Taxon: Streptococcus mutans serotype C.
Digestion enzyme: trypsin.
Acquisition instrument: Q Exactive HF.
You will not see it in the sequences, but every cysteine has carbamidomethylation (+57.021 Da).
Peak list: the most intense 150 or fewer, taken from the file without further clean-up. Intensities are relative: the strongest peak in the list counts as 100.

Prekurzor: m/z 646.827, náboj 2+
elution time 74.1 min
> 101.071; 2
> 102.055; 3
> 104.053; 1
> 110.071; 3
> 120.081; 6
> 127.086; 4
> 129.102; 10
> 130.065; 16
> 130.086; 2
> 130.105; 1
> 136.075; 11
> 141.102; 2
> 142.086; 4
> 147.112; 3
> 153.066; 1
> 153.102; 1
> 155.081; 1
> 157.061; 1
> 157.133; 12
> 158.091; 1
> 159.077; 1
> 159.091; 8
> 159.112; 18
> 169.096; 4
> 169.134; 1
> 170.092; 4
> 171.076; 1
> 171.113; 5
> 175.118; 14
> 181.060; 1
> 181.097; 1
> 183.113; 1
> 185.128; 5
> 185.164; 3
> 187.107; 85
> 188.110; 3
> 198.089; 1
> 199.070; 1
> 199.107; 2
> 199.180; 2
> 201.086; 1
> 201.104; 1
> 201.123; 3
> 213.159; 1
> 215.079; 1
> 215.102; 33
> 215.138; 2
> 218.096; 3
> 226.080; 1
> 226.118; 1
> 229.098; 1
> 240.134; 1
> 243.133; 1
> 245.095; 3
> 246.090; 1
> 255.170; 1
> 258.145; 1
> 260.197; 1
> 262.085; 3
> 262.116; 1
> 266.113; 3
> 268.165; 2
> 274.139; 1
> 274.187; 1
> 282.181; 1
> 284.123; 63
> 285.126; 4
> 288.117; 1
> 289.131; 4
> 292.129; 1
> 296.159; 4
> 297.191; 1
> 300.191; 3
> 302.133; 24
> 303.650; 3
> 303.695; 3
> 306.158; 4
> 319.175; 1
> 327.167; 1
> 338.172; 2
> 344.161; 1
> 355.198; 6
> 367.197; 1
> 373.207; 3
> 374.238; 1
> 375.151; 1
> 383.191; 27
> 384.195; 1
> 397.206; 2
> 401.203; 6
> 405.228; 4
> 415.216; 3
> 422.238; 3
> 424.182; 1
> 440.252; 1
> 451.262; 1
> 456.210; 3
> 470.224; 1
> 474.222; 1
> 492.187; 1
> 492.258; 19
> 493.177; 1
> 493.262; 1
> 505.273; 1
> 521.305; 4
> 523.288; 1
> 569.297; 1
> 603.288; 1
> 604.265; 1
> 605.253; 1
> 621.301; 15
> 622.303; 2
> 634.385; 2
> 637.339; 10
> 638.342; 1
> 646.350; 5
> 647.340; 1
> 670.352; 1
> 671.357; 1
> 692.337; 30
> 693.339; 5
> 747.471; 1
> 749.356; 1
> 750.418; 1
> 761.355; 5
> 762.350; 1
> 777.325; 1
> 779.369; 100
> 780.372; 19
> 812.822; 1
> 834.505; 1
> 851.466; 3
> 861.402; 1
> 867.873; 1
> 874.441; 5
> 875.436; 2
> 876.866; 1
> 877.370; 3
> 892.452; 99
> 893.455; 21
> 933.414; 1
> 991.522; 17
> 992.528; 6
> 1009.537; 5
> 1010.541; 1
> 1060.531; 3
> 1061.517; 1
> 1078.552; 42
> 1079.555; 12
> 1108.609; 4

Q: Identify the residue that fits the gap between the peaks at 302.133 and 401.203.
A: Between the peaks lies a gap of 99.070, matching valine (V), for which the residue mass is 99.068.

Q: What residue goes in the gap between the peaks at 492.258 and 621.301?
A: The spacing of 129.043 matches glutamate (E), whose residue mass is 129.043.

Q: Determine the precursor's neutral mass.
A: 1291.639 Da, obtained as 2 × (m/z − 1.00728).

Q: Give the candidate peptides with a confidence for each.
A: DVSVLSAESVMR 99%

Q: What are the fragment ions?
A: 175.118 -> y1 +R, 306.158 -> y2 +M, 405.228 -> y3 +V, 492.258 -> y4 +S, 621.301 -> y5 +E, 692.337 -> y6 +A, 779.369 -> y7 +S, 892.452 -> y8 +L, 991.522 -> y9 +V, 1078.552 -> y10 +S, 215.102 -> b2 +DV, 302.133 -> b3 +S, 401.203 -> b4 +V, 158.091 -> y1-NH3, 289.131 -> y2-NH3, 603.288 -> y5-H2O, 761.355 -> y7-H2O, 874.441 -> y8-H2O, 1061.517 -> y10-NH3, 284.123 -> b3-H2O, 383.191 -> b4-H2O, 187.107 -> a2, 274.139 -> a3, 373.207 -> a4, 159.077 -> int SA, 183.113 -> int LS-H2O, 185.164 -> int VL-CO, 201.086 -> int AE, 201.123 -> int LS, 213.159 -> int VL, 282.181 -> int SVL-H2O, 288.117 -> int SAE, 300.191 -> int SVL, 375.151 -> int SAES, 102.055 -> immonium E, 104.053 -> immonium M, 188.110 -> a2 M+1, 285.126 -> b3-H2O M+1, 384.195 -> b4-H2O M+1, 493.262 -> y4 M+1, 622.303 -> y5 M+1, 693.339 -> y6 M+1, 780.372 -> y7 M+1, 893.455 -> y8 M+1, 992.528 -> y9 M+1, 1079.555 -> y10 M+1

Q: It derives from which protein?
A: D-alanine--D-alanine ligase (ddl, P95803), residues 18 to 29.

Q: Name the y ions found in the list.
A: y1, y2, y3, y4, y5, y6, y7, y8, y9 and y10.